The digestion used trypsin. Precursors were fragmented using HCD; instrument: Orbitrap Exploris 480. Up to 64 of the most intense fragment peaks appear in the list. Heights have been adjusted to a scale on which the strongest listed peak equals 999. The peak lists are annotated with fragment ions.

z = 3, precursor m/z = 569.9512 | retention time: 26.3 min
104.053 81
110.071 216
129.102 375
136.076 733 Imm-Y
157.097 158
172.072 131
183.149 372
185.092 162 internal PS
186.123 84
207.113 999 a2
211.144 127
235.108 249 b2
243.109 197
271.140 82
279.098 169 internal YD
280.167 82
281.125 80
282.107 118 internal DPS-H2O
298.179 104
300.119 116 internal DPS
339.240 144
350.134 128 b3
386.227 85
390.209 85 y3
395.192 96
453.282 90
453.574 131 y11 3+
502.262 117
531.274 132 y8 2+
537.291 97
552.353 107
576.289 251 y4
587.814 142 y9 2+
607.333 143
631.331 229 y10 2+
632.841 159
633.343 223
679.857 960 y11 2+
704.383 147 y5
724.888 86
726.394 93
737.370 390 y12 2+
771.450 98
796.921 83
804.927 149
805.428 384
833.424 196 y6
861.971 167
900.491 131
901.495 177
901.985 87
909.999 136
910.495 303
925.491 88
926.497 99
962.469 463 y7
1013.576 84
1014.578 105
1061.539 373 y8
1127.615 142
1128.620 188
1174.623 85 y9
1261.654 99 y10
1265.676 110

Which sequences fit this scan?
1. AYDPSLVEEKWQSR | 0.99
Likely co-fragmented peptide: VGNAMPLKNVPLGTSVHNIEIRPGSGGK (5+, m/z 569.31): b2 157.097, b3 271.140, y6 502.262, y8 771.450, y9 900.491, b9 925.491, y10 1013.576, y11 1127.615